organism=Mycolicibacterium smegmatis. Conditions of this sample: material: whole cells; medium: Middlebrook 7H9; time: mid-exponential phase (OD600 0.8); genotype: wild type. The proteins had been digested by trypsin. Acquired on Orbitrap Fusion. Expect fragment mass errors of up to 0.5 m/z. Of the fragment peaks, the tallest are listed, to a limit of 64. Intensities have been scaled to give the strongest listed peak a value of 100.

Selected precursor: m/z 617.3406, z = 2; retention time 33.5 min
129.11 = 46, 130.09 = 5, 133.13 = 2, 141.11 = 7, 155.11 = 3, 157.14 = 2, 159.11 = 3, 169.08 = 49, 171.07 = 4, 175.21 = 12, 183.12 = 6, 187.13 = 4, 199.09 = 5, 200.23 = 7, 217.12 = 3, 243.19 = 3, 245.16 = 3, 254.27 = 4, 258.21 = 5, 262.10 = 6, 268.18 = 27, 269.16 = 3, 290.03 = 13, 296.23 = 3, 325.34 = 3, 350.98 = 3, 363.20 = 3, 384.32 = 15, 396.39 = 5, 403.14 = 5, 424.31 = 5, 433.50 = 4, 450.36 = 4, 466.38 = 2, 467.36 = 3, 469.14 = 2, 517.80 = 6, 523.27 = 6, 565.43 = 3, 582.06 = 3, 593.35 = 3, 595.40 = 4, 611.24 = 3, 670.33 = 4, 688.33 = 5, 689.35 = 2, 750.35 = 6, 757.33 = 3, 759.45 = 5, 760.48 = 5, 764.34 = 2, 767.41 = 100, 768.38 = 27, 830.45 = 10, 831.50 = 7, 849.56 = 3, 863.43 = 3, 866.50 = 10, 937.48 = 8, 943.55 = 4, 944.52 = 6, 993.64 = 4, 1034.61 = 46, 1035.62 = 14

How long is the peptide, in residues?
Residues: 12.

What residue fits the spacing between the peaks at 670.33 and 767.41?
A gap of 97.08 fits proline (P), residue mass 97.05.

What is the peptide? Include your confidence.
AKPAVPFGGAYR, probability 99%

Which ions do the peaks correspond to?
157.14 [y1-H2O]; 175.21 [y1]; 183.12 [b2-NH3]; 200.23 [b2]; 384.32 [y7^2]; 450.36 [b5-NH3]; 466.38 [y4]; 467.36 [b5]; 517.80 [y10^2]; 523.27 [y5]; 670.33 [y6]; 767.41 [y7]; 866.50 [y8]; 937.48 [y9]; 1034.61 [y10]; 1035.62 [y10 M+1]